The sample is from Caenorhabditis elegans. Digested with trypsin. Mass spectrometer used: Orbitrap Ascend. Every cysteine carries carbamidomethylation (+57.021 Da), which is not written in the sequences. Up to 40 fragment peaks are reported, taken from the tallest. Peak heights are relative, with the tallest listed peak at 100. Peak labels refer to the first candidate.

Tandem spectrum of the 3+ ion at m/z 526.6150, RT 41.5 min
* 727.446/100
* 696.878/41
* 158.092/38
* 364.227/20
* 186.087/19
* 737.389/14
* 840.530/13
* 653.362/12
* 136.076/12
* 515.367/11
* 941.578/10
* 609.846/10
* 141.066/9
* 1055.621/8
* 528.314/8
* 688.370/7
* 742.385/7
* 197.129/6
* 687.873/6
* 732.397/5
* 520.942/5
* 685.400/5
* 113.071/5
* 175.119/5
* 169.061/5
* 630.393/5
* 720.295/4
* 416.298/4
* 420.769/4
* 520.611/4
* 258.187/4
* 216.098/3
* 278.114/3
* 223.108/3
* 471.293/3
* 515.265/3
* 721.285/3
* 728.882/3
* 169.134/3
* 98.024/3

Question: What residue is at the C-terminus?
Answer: R = arginine.

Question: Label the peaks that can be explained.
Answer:
y1 +R	175.119
y3 +KL	416.298
y4 +V	515.367
y4++	258.187
y5 +D	630.393
y6 +P	727.446
y6++	364.227
y7 +L	840.530
y7++	420.769
y8 +T	941.578
y8++	471.293
y9 +N	1055.621
y9++	528.314
y10++ +Y	609.846
y11++ +S	653.362
y12++ +S	696.878
y13++ +A	732.397
b2 +NA	186.087
y12-H2O++	687.873
y12-NH3++	688.370
b2-NH3	169.061
b7-H2O	720.295
b7-NH3	721.285
a2	158.092
precursor-H2O+++	520.611
precursor-NH3+++	520.942
internal NT	216.098
internal YN	278.114
Y immonium	136.076

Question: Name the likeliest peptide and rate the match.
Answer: NASSYNTLPDVKLR
Confidence in the match: 99%

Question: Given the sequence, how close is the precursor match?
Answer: The mass error is +1.4 ppm, as the calculated m/z is 526.6142.

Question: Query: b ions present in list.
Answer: b2.

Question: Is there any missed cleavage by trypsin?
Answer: 1 missed: after K12.